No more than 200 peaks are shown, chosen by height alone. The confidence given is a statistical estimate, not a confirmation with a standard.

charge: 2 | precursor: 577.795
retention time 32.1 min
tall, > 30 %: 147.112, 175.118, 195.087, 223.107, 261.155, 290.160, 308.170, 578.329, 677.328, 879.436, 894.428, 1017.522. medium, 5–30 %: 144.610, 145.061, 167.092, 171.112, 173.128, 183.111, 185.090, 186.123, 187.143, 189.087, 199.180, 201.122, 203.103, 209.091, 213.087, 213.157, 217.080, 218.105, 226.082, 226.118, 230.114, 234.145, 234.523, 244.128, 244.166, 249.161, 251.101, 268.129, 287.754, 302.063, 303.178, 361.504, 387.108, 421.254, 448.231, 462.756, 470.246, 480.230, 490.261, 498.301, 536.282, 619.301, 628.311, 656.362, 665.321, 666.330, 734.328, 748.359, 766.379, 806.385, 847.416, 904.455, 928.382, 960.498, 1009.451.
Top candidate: HGLLDETQNK - 99%
Elemental formula: C48H79N15O18; Monoisotopic mass: 1153.5728 Da; Intensity explained: 47%; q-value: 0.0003; Measured neutral mass: 1153.575 Da; Residues whose order the peaks leave open: none
Assigned peaks: 147.112 y1, 167.092 a2, 171.112 internal GL, 195.087 b2, 230.114 internal TQ, 244.128 y2-NH3, 261.155 y2, 290.160 b3-H2O, 308.170 b3, 421.254 b4, 490.261 y4, 536.282 b5, 619.301 y5, 665.321 b6, 666.330 b6 13C, 734.328 y6, 748.359 b7-H2O, 766.379 b7, 847.416 y7, 894.428 b8, 960.498 y8, 1017.522 y9

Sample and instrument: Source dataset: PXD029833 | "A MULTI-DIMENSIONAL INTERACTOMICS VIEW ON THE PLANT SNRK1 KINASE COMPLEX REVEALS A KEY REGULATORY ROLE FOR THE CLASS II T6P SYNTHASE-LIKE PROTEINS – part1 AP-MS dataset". Source organism: Arabidopsis thaliana. The protein sample was treated with trypsin for digestion.